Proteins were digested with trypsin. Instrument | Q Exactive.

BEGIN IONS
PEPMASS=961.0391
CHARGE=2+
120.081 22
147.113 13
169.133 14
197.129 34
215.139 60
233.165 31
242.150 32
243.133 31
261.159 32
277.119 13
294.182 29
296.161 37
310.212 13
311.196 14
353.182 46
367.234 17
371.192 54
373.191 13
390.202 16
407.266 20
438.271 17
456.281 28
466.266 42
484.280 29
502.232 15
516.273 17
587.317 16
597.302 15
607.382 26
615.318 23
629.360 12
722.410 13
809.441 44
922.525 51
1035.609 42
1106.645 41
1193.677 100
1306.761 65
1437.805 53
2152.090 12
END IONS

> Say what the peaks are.
147.113 is y1 +K, 294.182 is y2 +F, 407.266 is y3 +L, 607.382 is y5 +SL, 722.410 is y6 +D, 809.441 is y7 +S, 922.525 is y8 +I, 1035.609 is y9 +I, 1106.645 is y10 +A, 1193.677 is y11 +S, 1306.761 is y12 +L, 1437.805 is y13 +M, 243.133 is b2 +EI, 371.192 is b4 +AG, 484.280 is b5 +L, 615.318 is b6 +M, 296.161 is b3-H2O, 353.182 is b4-H2O, 466.266 is b5-H2O, 597.302 is b6-H2O, 215.139 is a2, 456.281 is a5, 233.165 is internal LF-CO, 242.150 is internal IAG, 261.159 is internal LF, 373.191 is internal AGLM, 120.081 is immonium F

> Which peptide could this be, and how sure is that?
EIAGLMLSAIISDSLLFK, high

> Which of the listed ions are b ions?
b2, b4, b5 and b6.